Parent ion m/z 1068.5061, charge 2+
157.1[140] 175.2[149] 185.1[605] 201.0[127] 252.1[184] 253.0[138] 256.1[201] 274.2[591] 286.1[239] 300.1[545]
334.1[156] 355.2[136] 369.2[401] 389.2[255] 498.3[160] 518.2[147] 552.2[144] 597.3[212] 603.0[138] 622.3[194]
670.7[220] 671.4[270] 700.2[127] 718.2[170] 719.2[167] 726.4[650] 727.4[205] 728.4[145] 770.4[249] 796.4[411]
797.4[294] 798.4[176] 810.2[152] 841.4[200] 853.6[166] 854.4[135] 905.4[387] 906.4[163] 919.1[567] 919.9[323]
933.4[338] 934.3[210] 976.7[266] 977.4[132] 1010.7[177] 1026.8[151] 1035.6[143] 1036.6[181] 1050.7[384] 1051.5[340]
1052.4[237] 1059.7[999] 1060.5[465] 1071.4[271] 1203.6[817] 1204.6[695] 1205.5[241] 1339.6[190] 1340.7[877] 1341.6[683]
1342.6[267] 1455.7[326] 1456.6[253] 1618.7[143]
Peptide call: ALDMSYDHK[Label:13C(6)15N(2)]PEDEVELAR[Label:13C(6)15N(4)]
Confidence: 0.99
Could also be: none found
Backbone bonds with an ion: 12 of 17
Protein match: Protein phosphatase 1G (PPM1G, O15355)
Order not shown by the fragments: A1-D3, K9-E11, A17-R18
Identified fragments: 256.1 y2, 369.2 y3, 498.3 y4, 597.3 y5, 726.4 y6, 841.4 y7, 1203.6 y10, 1340.7 y11, 1455.7 y12, 1618.7 y13, 853.6 y14++, 919.1 y15++, 300.1 b3, 518.2 b5, 796.4 b7, 933.4 b8, 770.4 b13++, 157.1 a2, 905.4 a8, 185.1 y1 or b2, 976.7 y16++ or b17++, 1059.7 precursor-H2O++, 727.4 y6 iso1, 934.3 b8 iso1, 1204.6 y10 iso1, 1341.6 y11 iso1, 1456.6 y12 iso1

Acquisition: Sample species: Homo sapiens. The mass spectrometer used for acquisition was Orbitrap Fusion. MS2 resolution: low (0.5 m/z tolerance).